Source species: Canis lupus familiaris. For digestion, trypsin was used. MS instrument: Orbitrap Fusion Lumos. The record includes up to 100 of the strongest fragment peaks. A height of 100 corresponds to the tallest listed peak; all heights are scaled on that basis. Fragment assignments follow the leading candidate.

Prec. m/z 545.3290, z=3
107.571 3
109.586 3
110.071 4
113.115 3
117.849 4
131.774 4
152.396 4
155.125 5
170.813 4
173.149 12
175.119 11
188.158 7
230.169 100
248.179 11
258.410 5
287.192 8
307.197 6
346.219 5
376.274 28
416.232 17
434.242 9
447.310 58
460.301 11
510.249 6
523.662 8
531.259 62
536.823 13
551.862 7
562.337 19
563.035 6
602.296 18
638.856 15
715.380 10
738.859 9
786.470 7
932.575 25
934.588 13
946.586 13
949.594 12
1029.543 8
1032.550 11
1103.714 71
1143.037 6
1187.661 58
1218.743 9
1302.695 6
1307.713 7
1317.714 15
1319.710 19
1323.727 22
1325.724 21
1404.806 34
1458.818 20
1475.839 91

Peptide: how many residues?
The peptide is 9 residues long.

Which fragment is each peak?
376.274 (y1), 447.310 (y2), 562.337 (y3), 460.301 (y4²⁺), 1103.714 (y6), 1218.743 (y7), 287.192 (b1), 416.232 (b2), 531.259 (b3), 602.296 (b4), 715.380 (b5), 536.823 (b6²⁺), 1187.661 (b7), 230.169 (cleaved tag)

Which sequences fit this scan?
[TMT6plex]-GEN[Deamidated]ALK[TMT6plex]DAK[TMT6plex] (0.99)